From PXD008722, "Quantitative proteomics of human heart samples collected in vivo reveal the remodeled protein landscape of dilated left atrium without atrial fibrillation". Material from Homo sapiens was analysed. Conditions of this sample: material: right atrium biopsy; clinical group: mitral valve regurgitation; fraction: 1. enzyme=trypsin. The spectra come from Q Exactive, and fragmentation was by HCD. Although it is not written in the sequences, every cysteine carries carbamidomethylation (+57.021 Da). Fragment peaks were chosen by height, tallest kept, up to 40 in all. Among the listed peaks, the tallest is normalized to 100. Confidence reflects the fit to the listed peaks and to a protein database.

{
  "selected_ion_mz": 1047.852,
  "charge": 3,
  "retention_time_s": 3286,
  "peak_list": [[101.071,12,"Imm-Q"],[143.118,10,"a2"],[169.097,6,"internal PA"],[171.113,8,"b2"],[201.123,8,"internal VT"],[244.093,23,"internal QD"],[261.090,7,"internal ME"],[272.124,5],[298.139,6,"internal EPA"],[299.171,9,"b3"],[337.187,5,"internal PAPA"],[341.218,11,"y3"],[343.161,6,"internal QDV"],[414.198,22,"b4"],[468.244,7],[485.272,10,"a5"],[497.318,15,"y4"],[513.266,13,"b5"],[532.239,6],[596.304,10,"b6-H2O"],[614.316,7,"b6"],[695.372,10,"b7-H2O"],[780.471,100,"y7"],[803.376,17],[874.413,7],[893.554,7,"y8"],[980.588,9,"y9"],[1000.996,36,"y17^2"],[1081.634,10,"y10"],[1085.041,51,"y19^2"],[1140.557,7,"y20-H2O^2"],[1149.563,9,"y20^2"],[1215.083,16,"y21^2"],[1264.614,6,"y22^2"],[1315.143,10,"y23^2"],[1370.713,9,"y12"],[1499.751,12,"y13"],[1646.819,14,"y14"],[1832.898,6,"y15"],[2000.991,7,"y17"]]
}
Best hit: GLQDVTVMEPAPAWFECETSIPSVRPPK
Confidence in the match: 0.99
Modifications: only the fixed ones
Monoisotopic mass: 3140.5311 Da
Cleavages seen: 19 of 27
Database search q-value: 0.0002
Organism: Homo sapiens
Stretches of unproven order: G1-L2, P10-A11, P12-A13, C17-E18, P22-V24, P26-K28